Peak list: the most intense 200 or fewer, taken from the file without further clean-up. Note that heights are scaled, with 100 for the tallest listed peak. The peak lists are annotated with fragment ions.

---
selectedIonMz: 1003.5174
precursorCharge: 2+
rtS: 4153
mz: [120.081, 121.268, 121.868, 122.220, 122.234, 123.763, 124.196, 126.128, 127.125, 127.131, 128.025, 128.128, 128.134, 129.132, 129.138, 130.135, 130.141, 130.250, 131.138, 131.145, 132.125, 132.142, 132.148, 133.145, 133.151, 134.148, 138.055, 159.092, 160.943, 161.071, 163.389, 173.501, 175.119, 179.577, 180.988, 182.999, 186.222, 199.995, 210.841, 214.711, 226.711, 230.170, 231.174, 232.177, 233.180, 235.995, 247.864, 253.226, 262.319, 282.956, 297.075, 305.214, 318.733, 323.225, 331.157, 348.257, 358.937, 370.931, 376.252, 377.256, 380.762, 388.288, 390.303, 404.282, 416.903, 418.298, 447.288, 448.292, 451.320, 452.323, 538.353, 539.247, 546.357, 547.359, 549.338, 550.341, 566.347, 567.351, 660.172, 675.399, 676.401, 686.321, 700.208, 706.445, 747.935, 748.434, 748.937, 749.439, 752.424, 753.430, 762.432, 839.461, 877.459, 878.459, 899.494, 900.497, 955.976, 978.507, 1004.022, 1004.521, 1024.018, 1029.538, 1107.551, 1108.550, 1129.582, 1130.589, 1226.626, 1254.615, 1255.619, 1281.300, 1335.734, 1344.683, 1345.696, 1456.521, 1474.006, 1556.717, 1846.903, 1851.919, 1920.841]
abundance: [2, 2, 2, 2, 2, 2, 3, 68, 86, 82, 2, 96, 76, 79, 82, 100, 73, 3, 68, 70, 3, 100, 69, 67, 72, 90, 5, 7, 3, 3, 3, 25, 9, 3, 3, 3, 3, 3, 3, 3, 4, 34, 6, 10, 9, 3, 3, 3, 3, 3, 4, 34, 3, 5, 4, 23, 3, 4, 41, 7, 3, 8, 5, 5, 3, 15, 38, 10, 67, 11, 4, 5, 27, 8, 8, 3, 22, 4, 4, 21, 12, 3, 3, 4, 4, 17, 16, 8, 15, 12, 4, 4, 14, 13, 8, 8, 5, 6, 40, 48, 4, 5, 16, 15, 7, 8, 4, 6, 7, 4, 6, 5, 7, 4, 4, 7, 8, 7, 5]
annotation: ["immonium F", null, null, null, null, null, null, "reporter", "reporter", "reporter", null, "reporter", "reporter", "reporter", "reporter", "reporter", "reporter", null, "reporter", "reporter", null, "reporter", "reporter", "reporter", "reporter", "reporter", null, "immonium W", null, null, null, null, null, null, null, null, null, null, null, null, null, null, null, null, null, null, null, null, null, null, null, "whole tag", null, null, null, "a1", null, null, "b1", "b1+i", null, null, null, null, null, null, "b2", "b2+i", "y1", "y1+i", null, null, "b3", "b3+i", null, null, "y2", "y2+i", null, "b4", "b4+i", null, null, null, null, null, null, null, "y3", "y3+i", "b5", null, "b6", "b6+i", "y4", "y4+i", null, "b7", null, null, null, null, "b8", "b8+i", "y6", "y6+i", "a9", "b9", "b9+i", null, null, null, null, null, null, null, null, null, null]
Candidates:
* [TMTpro]-AAVESDTEFWDK[TMTpro] (99%)
Calculated mass: 2005.0290 Da
Residues whose order the peaks leave open: none

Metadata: Species of origin: Rattus norvegicus. Sample details: material: whole brain. enzyme=trypsin. Mass spectrometer: Orbitrap Fusion. Fragmentation method: HCD.